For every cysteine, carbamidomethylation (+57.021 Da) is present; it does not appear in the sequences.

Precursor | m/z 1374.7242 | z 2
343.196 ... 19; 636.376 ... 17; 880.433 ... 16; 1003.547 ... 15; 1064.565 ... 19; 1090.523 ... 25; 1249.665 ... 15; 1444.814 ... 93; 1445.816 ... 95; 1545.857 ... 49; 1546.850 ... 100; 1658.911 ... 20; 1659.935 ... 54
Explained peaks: y6 (636.376), y8 (880.433), y10 (1064.565), y14 (1444.814), y15 (1545.857), y16 (1658.911), b11 (1090.523), int LSAA (343.196), y14 iso1 (1445.816)
Suggested sequence: ILSAASCTTNAITPVLAAIDEAYGVVK
How sure: very low
Not ruled out: IISAASCTTNAITPVLAAIDEAYGVVK - very low
Observed mass: 2747.434 Da

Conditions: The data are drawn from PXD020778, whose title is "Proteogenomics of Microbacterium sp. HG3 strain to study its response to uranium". Species of origin: Microbacterium sp. Cleavage enzyme: trypsin. Measured on Q Exactive HF.